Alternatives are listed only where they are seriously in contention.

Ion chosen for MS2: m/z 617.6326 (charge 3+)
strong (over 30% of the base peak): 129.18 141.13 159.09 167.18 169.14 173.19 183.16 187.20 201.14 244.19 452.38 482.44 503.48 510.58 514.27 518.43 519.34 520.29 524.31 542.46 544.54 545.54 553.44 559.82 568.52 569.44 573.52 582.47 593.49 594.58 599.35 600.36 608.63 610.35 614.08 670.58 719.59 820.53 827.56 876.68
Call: VSNLLAEHS(+79.97)PLGSGAYR
How sure: 99%
Also possible: -
PTMs: phosphorylation on S9 | Molecular formula: C77H124N23O28P | Calculated mass: 1849.8724 Da | Backbone bonds with an ion: 6 of 16 | From protein: Ephrin type-A receptor 5 (EPHA5, P54756) | Position in protein: 952-968 | Order taken from the database: N3-L4, L5-S9, P10-L11, S13-R17
Peak labels: {"159.09": "a2", "187.20": "b2", "553.44": "y5", "610.35": "y6", "719.59": "y13^2", "820.53": "y8", "876.68": "y16^2"}

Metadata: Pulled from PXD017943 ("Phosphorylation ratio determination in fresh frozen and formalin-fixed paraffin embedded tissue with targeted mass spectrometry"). The sample was prepared from Homo sapiens. Sample details: material: fresh frozen brain tissue; clinical group: normal brain. Spectra were acquired on Orbitrap Fusion Lumos. The fragment scans are low resolution (about ±0.5 m/z).